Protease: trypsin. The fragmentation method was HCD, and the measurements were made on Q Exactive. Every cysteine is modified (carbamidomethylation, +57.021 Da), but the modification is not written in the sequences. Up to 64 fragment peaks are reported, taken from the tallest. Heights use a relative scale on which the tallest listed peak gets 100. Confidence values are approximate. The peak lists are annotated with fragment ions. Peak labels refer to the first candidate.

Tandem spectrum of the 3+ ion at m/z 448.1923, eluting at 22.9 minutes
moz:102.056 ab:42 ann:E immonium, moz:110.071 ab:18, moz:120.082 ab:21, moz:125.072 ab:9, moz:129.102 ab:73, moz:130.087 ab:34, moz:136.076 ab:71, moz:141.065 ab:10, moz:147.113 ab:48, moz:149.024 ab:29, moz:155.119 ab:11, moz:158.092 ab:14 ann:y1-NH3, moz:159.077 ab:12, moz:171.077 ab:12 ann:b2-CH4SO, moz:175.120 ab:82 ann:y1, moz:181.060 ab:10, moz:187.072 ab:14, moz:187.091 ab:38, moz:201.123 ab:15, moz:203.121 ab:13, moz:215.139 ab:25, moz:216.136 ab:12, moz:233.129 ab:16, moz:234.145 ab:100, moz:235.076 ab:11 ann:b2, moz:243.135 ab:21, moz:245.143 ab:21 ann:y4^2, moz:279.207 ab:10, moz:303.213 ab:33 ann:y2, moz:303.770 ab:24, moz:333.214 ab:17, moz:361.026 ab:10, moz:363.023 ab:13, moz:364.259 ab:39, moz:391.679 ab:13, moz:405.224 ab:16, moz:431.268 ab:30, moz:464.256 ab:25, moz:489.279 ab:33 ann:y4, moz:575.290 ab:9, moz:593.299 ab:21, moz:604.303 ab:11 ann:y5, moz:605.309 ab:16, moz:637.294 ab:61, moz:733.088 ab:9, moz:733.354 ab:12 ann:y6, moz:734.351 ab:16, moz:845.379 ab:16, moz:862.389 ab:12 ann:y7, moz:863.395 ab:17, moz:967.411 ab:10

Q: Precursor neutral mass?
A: Taking the proton mass 1.00728 off the m/z and then multiplying by 3 gives 1341.555 Da.

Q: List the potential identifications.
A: M(+15.99)SM(+15.99)VEEDGEKR [99%]